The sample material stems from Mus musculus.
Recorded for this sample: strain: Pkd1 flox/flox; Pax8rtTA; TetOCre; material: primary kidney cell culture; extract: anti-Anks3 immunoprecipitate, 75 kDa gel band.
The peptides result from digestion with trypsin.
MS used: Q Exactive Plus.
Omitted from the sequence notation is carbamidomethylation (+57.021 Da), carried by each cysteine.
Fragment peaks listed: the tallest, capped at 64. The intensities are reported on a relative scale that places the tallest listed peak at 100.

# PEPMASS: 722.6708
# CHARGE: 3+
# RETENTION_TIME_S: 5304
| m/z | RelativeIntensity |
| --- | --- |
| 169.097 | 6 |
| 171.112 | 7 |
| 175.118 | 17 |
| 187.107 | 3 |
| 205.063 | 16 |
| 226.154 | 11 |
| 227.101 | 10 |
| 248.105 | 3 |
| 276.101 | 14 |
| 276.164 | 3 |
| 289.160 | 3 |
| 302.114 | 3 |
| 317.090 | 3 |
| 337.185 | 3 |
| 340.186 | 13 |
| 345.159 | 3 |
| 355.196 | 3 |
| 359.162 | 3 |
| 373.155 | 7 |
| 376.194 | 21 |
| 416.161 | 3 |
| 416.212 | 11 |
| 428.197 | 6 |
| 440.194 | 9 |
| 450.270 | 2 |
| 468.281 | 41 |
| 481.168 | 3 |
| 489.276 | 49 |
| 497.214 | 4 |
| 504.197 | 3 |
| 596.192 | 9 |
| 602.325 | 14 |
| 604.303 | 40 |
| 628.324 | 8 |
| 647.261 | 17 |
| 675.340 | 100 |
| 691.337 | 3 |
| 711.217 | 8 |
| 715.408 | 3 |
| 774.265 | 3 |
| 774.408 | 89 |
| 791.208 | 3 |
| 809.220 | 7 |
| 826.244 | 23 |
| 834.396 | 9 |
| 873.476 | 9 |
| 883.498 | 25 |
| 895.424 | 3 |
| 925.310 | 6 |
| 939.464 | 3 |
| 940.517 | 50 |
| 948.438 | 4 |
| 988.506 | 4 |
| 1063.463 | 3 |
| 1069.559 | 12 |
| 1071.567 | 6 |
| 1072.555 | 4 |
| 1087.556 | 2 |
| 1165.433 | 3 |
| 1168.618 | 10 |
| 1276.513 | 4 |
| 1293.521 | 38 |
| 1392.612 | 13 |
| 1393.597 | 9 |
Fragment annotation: nothing assigned
Peptide candidates: none found
Precursor neutral mass: 2164.991 Da